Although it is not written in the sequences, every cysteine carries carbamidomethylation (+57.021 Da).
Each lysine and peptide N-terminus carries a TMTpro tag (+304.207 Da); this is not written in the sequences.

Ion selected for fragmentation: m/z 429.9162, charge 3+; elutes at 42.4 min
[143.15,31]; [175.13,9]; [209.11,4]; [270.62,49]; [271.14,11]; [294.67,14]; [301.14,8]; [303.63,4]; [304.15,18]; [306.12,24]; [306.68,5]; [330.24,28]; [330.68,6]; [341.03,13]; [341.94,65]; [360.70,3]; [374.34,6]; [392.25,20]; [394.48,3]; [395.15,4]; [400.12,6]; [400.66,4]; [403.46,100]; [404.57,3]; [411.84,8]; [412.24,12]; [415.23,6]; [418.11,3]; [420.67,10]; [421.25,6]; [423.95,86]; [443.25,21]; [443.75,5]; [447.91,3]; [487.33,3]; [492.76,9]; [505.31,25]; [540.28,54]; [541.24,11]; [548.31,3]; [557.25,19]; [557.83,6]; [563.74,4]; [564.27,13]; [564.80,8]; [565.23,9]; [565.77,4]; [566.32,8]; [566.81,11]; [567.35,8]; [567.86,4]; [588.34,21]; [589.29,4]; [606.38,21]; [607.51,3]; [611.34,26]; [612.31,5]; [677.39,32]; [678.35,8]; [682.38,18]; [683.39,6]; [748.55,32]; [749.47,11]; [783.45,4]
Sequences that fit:
#1 SLTAAHVER, probability 0.99
Mods: only the fixed ones; Calculated monoisotopic mass: 1286.7267 Da; Explained intensity: 64%; Source protein: Transcriptional regulator, GntR family (KY5_5976, A0A291QHN9); Position in protein: 190-198; Precursor neutral mass: 1286.727 Da
Labelled peaks:
175.13  y1
304.15  y2
540.28  y4
270.62  y4(2+)
611.34  y5
306.12  y5(2+)
682.38  y6
341.94  y6(2+)
783.45  y7
505.31  b2
606.38  b3
677.39  b4
748.55  b5
443.25  b6(2+)
492.76  b7(2+)
557.25  b8(2+)
487.33  b2-18
588.34  b3-18
330.24  b4-18(2+)
392.25  b1 or y7(2+)
423.95  parent-18(3+)
541.24  y4+i
589.29  b3-18+i
607.51  b3+i
612.31  y5+i
678.35  b4+i
683.39  y6+i
749.47  b5+i

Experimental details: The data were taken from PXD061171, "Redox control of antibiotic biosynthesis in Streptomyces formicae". Sample organism: Streptomyces formicae. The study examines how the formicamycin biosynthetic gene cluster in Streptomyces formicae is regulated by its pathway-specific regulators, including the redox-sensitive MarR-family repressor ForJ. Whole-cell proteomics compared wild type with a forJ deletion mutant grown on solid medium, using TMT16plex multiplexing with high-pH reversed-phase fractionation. Recorded for this sample: material: whole-cell biomass; medium: SFM agar; time: 5 days growth. Protease: trypsin. MS2 spectra: CID, acquired on Orbitrap Eclipse. Expect fragment mass errors of up to 0.5 m/z.